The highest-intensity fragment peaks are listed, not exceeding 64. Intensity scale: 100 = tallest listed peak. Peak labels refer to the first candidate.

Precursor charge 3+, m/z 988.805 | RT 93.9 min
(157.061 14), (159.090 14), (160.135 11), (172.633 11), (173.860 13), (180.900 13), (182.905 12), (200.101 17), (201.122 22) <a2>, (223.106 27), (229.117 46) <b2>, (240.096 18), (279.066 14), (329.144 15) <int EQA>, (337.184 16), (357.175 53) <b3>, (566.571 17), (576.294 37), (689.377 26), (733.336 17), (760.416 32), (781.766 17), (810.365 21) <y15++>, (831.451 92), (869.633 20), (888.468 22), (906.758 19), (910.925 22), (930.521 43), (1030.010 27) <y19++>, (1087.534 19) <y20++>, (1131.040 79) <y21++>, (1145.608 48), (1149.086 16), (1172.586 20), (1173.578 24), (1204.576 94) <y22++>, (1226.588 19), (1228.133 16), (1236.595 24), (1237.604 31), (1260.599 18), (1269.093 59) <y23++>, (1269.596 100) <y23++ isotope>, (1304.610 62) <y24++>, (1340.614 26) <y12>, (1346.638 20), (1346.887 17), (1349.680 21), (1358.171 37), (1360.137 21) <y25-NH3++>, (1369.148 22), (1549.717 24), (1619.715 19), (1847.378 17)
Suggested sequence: VEQAEFSDLNLVAHAN[+0.9840]GGFSVDM[+15.9949]EVLR
Reliability: tentative
Other possibilities: none close

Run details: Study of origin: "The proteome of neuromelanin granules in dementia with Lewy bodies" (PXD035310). Species sampled: Homo sapiens. The digest was prepared with trypsin. Fragmentation: HCD; instrument: Orbitrap Fusion Lumos.